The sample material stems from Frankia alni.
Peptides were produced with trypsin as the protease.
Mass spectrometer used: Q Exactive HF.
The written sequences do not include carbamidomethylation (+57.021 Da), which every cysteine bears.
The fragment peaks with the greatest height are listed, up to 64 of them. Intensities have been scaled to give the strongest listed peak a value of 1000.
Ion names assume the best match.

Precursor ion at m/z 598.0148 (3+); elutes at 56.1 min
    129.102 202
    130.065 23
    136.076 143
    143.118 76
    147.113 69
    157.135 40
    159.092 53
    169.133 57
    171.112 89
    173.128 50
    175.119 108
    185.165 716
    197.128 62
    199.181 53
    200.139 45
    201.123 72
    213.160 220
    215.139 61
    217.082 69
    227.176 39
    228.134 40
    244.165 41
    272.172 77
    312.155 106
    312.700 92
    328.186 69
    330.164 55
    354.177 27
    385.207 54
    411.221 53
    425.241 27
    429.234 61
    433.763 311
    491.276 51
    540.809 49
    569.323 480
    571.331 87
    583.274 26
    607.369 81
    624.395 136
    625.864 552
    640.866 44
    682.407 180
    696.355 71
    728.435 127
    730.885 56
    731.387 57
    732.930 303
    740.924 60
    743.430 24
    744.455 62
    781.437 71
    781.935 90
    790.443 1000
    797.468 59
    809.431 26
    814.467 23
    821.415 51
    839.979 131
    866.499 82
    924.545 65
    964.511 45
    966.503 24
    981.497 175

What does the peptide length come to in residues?
Residue count: 16.

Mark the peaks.
175.119 → y_1+ +R
272.172 → y_2+ +P
624.395 → y_5+ +PVR
312.700 → y_5++
433.763 → y_7++ +LE
491.276 → y_8++ +D
540.809 → y_9++ +V
569.323 → y_10++ +G
625.864 → y_11++ +L
682.407 → y_12++ +L
732.930 → y_13++ +T
790.443 → y_14++ +D
839.979 → y_15++ +V
213.160 → b_2+ +LV
328.186 → b_3+ +D
429.234 → b_4+ +T
607.369 → y_5-NH3+
781.437 → y_14-H2O++
781.935 → y_14-NH3++
411.221 → b_4-H2O+
185.165 → a_2+
143.118 → int(LG-CO)
169.133 → int(PV-CO)
171.112 → int(LG)
197.128 → int(PV)
199.181 → int(LL-CO)
215.139 → int(TL)
217.082 → int(DT)
227.176 → int(LL)
312.155 → int(DTL-H2O)
330.164 → int(DTL)
385.207 → int(LGVD)

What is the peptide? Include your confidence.
* LVDTLLGVDLEPVRPR | 99%

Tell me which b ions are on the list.
b2, b3 and b4.

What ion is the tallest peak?
m/z 790.443 corresponds to y_14++, i.e. the last 14 residues (DTLLGVDLEPVRPR), charge 2+.